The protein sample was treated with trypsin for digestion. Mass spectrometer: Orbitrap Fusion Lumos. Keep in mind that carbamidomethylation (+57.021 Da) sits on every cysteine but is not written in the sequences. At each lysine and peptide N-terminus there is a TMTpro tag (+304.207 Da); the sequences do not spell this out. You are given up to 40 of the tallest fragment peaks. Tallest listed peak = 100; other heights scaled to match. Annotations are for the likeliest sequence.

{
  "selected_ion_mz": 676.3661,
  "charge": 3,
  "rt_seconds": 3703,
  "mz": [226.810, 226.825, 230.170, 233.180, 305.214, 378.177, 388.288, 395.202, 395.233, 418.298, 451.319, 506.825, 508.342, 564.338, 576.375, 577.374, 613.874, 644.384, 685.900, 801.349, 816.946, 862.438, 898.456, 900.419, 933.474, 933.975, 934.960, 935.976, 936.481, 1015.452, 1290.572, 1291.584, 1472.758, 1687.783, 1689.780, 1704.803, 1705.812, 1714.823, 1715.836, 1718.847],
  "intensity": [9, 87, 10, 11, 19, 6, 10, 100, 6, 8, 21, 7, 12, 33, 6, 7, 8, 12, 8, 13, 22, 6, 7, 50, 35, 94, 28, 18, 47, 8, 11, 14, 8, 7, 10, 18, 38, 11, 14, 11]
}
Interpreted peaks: 305.21: intact tag | 378.18: y3-NH3+ | 395.20: y3+ | 506.83: b3++ | 564.34: b4++ | 613.87: b5++ | 685.90: b7++ | 801.35: y7+ | 816.95: b9++ | 900.42: y8+ | 1015.45: y9+ | 1290.57: y11+ | 1291.58: y11+ isotope
Proposed peptide: KFQDVGSFDYGR (0.99)
Modifications: only the fixed ones; Elemental formula: C80[13C]14H141N19[15N]4O26; Error: -0.2 ppm; Bonds covered: 6 of 11; Specificity: one end was not made by the enzyme